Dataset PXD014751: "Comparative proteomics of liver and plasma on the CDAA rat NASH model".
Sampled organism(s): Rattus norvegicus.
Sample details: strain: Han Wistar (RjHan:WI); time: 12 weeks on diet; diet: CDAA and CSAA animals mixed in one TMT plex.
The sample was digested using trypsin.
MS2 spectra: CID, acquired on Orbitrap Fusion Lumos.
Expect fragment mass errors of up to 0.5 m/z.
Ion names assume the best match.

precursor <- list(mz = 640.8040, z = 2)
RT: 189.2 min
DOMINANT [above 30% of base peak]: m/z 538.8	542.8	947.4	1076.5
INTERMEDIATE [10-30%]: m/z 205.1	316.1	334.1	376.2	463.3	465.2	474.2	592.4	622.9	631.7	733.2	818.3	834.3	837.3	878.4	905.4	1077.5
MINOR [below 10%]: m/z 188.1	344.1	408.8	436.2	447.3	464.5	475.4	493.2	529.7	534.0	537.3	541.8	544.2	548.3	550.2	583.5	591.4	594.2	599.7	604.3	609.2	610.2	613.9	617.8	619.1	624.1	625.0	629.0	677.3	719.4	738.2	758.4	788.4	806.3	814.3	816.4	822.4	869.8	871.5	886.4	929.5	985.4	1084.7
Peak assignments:
  205.1 y1+
  334.1 y2+
  447.3 y3+
  548.3 y4+
  677.3 y5+
  604.3 b3+
  733.2 b4+
  834.3 b5+
  947.4 b6+
  1076.5 b7+
  316.1 y2-H2O+
  758.4 y6-H2O+
  816.4 b5-H2O+
  929.5 b6-H2O+
  631.7 parent-H2O++
  1077.5 b7+ isotope
Leading candidate: (tmt)-C(cam)DVETLEW [99%]
PTMs: a TMT 6/10/11-plex tag on the N-terminus and carbamidomethylation on C1; Formula: C53[13C]4H86N11[15N]O19S; Theoretical neutral mass: 1279.5957 Da; Error: -1.8 ppm; Share of listed intensity explained: 38%; Bond coverage: 5 of 7; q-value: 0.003; Source protein: Acyl-CoA synthetase short-chain family member 3, mitochondrial (Acss3, A0A0G2K047); Protein positions: 424-431; Observed mass: 1279.593 Da; Termini: one end was not made by the enzyme; Order not shown by the fragments: C1-V3